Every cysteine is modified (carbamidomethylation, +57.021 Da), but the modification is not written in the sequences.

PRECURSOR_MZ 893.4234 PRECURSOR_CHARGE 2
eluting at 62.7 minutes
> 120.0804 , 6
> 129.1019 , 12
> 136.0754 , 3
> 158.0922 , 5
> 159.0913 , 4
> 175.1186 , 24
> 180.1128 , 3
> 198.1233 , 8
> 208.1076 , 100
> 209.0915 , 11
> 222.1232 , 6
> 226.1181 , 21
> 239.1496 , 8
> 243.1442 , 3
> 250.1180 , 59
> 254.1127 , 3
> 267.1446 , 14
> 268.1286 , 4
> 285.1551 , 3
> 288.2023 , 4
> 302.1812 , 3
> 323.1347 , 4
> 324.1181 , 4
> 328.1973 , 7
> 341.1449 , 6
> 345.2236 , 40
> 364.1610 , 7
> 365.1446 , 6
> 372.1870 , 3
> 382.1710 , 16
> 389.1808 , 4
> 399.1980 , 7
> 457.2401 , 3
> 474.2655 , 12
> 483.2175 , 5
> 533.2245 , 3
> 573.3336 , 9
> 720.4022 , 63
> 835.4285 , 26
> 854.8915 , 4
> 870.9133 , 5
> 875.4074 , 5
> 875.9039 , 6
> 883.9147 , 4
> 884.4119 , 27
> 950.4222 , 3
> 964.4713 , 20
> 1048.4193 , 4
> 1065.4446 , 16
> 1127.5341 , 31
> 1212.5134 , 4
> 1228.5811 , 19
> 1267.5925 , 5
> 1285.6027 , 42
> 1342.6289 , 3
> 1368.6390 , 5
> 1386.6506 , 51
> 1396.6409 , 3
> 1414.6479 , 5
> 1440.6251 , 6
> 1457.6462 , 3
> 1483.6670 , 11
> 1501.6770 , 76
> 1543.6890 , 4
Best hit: (+42.01)-NKDTGTYEDFVEGLR
Assignment confidence: 99%
Runners-up: none
Modified residues: acetylation on the N-terminus; Intensity explained: 60%; Protein match: Myosin light chain 3 (MYL3, P08590); Protein's organism: Homo sapiens; Neutral mass: 1784.832 Da; Order taken from the database: N1-K2
Fragment matches: 175.1186 is y1; 288.2023 is y2; 345.2236 is y3; 474.2655 is y4; 573.3336 is y5; 720.4022 is y6; 835.4285 is y7; 964.4713 is y8; 1127.5341 is y9; 1228.5811 is y10; 1285.6027 is y11; 1386.6506 is y12; 1501.6770 is y13; 285.1551 is b2; 158.0922 is y1-NH3; 328.1973 is y3-NH3; 457.2401 is y4-NH3; 1267.5925 is y11-H2O; 1368.6390 is y12-H2O; 1483.6670 is y13-H2O; 267.1446 is b2-H2O; 268.1286 is b2-NH3; 382.1710 is b3-H2O; 483.2175 is b4-H2O; 1048.4193 is b9-H2O; 372.1870 is a3; 884.4119 is precursor-H2O^2; 120.0804 is imm(F); 136.0754 is imm(Y)

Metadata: Biological source: Homo sapiens. The sample: clinical group: histologically normal; time: adult; material: heart; extract: SDS-PAGE gel protein fractionation; method: gel fractionation, LTQ Orbitrap Elite; fraction: 17. Cleaved with trypsin. The data were collected using HCD fragmentation.